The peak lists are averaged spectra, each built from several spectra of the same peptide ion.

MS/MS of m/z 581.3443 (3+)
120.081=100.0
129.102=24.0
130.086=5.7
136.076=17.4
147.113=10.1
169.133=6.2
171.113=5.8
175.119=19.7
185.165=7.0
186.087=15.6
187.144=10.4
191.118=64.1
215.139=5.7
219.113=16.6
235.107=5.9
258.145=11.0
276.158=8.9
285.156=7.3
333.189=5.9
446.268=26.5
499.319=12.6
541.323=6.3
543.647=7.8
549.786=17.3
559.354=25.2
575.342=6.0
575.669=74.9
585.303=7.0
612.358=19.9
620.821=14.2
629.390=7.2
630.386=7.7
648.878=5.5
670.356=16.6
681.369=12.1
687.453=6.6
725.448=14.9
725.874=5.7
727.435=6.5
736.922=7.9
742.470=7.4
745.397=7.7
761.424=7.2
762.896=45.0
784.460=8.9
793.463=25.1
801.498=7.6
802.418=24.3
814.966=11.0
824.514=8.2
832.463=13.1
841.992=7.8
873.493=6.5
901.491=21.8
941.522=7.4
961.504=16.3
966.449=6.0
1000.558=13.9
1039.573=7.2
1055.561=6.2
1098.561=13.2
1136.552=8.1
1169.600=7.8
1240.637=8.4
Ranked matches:
  RLQAFEGVVIAIRNR, probability 0.99
Formula: C77H132N26O20
From protein: Large ribosomal subunit protein bL19 (rplS, P0A7K6)
Protein positions: 39-53
Residues the ladder does not order: Q3-E6, A11-R13
Peak identities:
120.081=100.0 imm. F
129.102=24.0 unassigned
130.086=5.7 unassigned
136.076=17.4 unassigned
147.113=10.1 unassigned
169.133=6.2 unassigned
171.113=5.8 unassigned
175.119=19.7 y1
185.165=7.0 unassigned
186.087=15.6 unassigned
187.144=10.4 unassigned
191.118=64.1 b3-NH3++
215.139=5.7 unassigned
219.113=16.6 int AF
235.107=5.9 unassigned
258.145=11.0 unassigned
276.158=8.9 unassigned
285.156=7.3 unassigned
333.189=5.9 unassigned
446.268=26.5 unassigned
499.319=12.6 y9++
541.323=6.3 y4-NH3
543.647=7.8 unassigned
549.786=17.3 unassigned
559.354=25.2 unassigned
575.342=6.0 p-H2O+++
575.669=74.9 p-NH3+++
585.303=7.0 unassigned
612.358=19.9 y5-NH3
620.821=14.2 unassigned
629.390=7.2 y5
630.386=7.7 unassigned
648.878=5.5 unassigned
670.356=16.6 unassigned
681.369=12.1 unassigned
687.453=6.6 unassigned
725.448=14.9 y6-NH3
725.874=5.7 unassigned
727.435=6.5 b13++
736.922=7.9 y13++
742.470=7.4 y6
745.397=7.7 b6
761.424=7.2 unassigned
762.896=45.0 unassigned
784.460=8.9 b14++
793.463=25.1 y14++
801.498=7.6 unassigned
802.418=24.3 b7
814.966=11.0 unassigned
824.514=8.2 y7-NH3
832.463=13.1 unassigned
841.992=7.8 unassigned
873.493=6.5 a8
901.491=21.8 b8
941.522=7.4 unassigned
961.504=16.3 unassigned
966.449=6.0 unassigned
1000.558=13.9 b9
1039.573=7.2 unassigned
1055.561=6.2 unassigned
1098.561=13.2 unassigned
1136.552=8.1 unassigned
1169.600=7.8 unassigned
1240.637=8.4 unassigned

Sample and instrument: The sample comes from Escherichia coli. The fragments were produced by HCD.